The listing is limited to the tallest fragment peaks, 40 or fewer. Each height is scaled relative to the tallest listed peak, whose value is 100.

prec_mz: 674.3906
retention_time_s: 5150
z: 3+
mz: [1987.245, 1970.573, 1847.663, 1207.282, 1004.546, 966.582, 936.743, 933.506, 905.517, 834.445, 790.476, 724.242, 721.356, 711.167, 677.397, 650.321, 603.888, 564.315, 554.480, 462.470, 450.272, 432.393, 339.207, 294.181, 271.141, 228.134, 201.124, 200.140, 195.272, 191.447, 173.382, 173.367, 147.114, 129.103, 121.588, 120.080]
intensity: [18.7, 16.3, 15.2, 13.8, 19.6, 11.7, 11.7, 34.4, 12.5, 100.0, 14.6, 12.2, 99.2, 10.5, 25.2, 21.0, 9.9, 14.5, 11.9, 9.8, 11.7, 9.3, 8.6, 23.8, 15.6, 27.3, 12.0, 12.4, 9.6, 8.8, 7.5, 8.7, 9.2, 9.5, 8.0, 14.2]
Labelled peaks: 147.114 y1; 294.181 y2; 450.272 y4; 564.315 y5; 677.397 y6; 339.207 y6^2; 790.476 y7; 650.321 b6; 721.356 b7; 834.445 b8; 933.506 b9; 1004.546 b10; 129.103 y1-H2O; 201.124 a2; 905.517 a9; 200.140 internal-LN-CO; 228.134 internal-LN; 271.141 internal-NGV; 120.080 immonium F
ID: DIVNHAALVALNILNGVFK
Assignment confidence: almost certain
Mods: none | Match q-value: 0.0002 | Order not fixed by the main ion series: D1-A6, L11-N12, G16-V17

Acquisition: Conditions of this sample: organism: Treponema pedis; material: cell pellet. The protease here was trypsin. MS/MS acquired on Q Exactive.